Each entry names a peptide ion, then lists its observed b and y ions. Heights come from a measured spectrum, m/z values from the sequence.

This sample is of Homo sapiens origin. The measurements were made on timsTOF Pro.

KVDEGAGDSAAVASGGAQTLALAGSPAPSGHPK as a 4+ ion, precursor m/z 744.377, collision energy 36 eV
343.198   950 (b3)
395.714   544 (y8++)
439.230   439 (y9++)
501.230   999 (b11++)
529.262   804 (b5)
550.765   682 (b12++)
600.299   674 (b6)
622.331   528 (y6)
657.320   536 (b7)
693.368   495 (y7)
722.339   520 (b17++)
772.347   260 (b8)
790.421   975 (y8)
858.955   406 (y19++)
859.379   926 (b9)
877.453   617 (y9)
902.471   617 (y20++)
930.416   755 (b10)
934.474   715 (y10)
985.495   495 (b22++)
1001.453   845 (b11)
1005.511   853 (y11)
1100.522   650 (b12)
1118.595   73 (y12)
1171.559   374 (b13)
1189.632   146 (y13)
1302.716   349 (y14)
1403.764   455 (y15)
1531.823   544 (y16)

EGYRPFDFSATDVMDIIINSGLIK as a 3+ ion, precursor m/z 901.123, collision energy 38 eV
506.236   379 (b4)
517.334   560 (y5)
550.246   844 (b9++)
631.377   172 (y6)
636.288   887 (b11++)
693.802   879 (b12++)
743.336   672 (b13++)
744.461   836 (y7)
766.424   870 (y14++)
808.856   500 (b14++)
857.545   818 (y8)
865.384   534 (b7)
866.370   844 (b15++)
922.912   637 (b16++)
970.630   422 (y9)
979.454   508 (b17++)
1085.656   887 (y10)
1099.484   999 (b9)
1170.521   439 (b10)
1216.697   612 (y11)
1271.569   500 (b11)
1386.596   319 (b12)
1485.664   422 (b13)

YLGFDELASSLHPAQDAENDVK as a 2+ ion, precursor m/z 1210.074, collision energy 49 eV
475.251   671 (y4)
604.294   648 (y5)
675.331   267 (y6)
725.314   252 (b6)
790.358   549 (y7)
838.398   191 (b7)
918.416   320 (y8)
1083.499   175 (b10)
1086.506   999 (y10)
1196.583   663 (b11)
1333.642   534 (b12)
1336.649   366 (y12)
1581.750   320 (y15)

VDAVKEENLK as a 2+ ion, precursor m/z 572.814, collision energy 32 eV
215.103   343 (b2)
286.140   420 (b3)
503.282   321 (y4)
632.325   266 (y5)
760.420   999 (y6)
859.488   600 (y7)
885.431   240 (b8)
930.525   352 (y8)
998.515   266 (b9)
1045.552   141 (y9)

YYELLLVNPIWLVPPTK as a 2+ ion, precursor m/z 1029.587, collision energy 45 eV
442.266   999 (y4)
541.334   451 (y5)
569.261   657 (b4)
654.419   421 (y6)
682.345   346 (b5)
795.429   430 (b6)
894.497   302 (b7)
953.582   412 (y8)
1008.540   307 (b8)
1050.635   482 (y9)
1164.678   517 (y10)
1263.746   228 (y11)

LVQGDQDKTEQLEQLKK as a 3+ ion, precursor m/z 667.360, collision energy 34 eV
516.350   201 (y4)
558.817   942 (y9++)
621.802   660 (b11++)
645.393   822 (y5)
680.378   758 (y11++)
744.407   749 (y12++)
758.477   451 (y6)
830.431   999 (y14++)
894.460   475 (y15++)
943.995   774 (y16++)
1015.578   532 (y8)